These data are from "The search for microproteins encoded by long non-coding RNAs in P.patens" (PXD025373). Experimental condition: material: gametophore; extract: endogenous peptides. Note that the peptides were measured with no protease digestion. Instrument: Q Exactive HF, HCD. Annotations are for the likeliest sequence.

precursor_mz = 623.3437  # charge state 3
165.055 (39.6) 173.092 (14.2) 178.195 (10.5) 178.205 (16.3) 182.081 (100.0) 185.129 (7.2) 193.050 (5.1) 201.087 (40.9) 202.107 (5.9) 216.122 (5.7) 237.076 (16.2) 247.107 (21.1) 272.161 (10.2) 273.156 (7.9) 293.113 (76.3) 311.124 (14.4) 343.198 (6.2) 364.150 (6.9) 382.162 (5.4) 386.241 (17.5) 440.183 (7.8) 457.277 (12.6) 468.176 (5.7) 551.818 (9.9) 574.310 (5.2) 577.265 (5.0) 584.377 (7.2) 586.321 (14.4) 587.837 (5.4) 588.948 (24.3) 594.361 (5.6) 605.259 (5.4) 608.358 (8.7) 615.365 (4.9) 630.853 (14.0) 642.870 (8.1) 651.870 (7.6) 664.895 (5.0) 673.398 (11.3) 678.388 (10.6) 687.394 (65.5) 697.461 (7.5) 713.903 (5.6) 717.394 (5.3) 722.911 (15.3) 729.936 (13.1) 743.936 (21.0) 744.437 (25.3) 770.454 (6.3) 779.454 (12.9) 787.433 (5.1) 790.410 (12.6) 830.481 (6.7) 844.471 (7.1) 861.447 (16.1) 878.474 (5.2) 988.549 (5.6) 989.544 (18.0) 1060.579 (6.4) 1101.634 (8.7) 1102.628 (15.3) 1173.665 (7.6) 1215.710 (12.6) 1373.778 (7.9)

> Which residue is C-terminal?
Y, that is, tyrosine.

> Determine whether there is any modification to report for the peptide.
No modification to report.

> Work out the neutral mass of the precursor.
Using (m/z − 1.00728) × 3, the mass is 1867.009 Da.

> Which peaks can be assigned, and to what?
173.092: int. AE-CO, 182.081: y1+, 185.129: int. IA, 201.087: int. AE, 272.161: int. ISA, 273.156: b3+, 293.113: y2-H2O+, 311.124: y2+, 343.198: int. SAIA, 364.150: y3-H2O+, 382.162: y3+, 386.241: b4+, 457.277: b5+, 551.818: b11++, 586.321: b6+, 608.358: b12++, 642.870: b13-H2O++, 651.870: b13++, 678.388: b14-H2O++, 687.394: b14++, 743.936: b15++, 744.437: b15++ iso1, 770.454: b16-H2O++, 779.454: b16++, 790.410: b8+, 861.447: b9+, 989.544: b10+, 1102.628: b11+, 1215.710: b12+, 1373.778: b14+

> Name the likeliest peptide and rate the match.
1) GSKIAEGFAKIISAIAEY | high, 99%

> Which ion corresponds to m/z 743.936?
For m/z 743.936, the assignment is b15++: the first 15 residues (GSKIAEGFAKIISAI), charge 2+.

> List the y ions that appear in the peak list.
y1, y2 and y3.